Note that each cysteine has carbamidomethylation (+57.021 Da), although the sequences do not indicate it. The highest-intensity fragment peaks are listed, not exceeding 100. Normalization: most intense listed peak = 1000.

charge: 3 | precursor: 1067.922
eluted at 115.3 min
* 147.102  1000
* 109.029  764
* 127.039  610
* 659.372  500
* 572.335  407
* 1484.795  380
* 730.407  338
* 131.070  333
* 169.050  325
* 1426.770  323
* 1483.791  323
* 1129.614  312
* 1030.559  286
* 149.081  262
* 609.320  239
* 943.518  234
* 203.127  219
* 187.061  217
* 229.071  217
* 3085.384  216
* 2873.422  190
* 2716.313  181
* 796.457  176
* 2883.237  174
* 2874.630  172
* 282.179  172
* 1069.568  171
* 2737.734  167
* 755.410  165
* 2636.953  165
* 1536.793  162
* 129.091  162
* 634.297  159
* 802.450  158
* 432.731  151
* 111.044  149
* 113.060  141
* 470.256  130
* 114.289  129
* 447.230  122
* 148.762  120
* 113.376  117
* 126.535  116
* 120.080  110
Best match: YTTVATLNAAASAAVVTIGPSIVSAAAASPTQVK
Probability correct: 0.60
Neutral mass: 3200.744 Da
Fragment ions:
572.335 y5
659.372 y6
730.407 y7
943.518 y10
1030.559 y11
1129.614 y12
1426.770 y15
1483.791 y16
447.230 b4-H2O
1484.795 y16 13C

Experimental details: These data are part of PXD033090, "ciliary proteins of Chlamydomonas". The sample was obtained from Chlamydomonas reinhardtii. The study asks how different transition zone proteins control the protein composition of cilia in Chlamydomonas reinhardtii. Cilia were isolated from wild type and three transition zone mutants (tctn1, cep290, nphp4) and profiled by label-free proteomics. Recorded for this sample: strain: 21gr (CC-1690, mt+); genotype: wild type; material: cilia. Proteins were cut into peptides with trypsin. Fragmentation: HCD; instrument: Q Exactive HF.